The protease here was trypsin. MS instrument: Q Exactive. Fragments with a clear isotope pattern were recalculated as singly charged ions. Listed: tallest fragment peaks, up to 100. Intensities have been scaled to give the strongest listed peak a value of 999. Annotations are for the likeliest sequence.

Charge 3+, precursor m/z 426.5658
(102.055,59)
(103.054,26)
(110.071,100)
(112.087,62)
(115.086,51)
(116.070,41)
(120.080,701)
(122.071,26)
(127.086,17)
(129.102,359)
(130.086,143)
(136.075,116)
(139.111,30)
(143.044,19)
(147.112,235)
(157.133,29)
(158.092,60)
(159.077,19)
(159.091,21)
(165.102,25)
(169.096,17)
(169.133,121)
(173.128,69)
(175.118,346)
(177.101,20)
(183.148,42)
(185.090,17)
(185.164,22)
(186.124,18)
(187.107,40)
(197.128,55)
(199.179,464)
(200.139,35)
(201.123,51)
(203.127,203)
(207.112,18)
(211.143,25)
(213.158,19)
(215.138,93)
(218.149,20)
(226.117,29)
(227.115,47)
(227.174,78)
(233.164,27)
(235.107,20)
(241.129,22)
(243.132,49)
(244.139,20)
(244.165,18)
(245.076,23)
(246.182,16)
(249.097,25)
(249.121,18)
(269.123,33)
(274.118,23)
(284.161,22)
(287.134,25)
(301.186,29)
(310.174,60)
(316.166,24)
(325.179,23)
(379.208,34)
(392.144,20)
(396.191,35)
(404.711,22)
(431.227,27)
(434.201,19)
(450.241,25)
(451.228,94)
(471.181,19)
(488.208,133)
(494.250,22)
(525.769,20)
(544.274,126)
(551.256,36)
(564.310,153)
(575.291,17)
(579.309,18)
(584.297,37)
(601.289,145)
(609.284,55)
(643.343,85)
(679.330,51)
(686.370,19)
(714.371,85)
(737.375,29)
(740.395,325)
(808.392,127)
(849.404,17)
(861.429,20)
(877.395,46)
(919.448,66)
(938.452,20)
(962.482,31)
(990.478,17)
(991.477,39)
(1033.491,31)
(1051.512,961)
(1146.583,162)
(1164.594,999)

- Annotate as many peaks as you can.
  175.118 y1 +R, 451.228 y3 +FE, 226.117 y3++, 564.310 y4 +I, 679.330 y5 +D, 1051.512 y8 +SRE, 1164.594 y9 +L, 227.174 b2 +IL, 714.371 b6, 158.092 y1-NH3, 287.134 y2-NH3, 434.201 y3-NH3, 1033.491 y8-H2O, 1146.583 y9-H2O, 199.179 a2, 173.128 int(LS-CO), 201.123 int(LS), 244.139 int(SR), 245.076 int(ED), 488.208 int(SRED), 102.055 Imm-E, 112.087 Imm-R-NH3, 120.080 Imm-F

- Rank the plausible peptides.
  ILSREDIFER
Probability correct: 99%

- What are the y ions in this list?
  y1, y3, y4, y5, y8 and y9.

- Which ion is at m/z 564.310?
  At m/z 564.310 the ion is y4, which denotes the last 4 residues (IFER), charge 1+.

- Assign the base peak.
  For m/z 1164.594, the assignment is y9: the last 9 residues (LSREDIFER), charge 1+.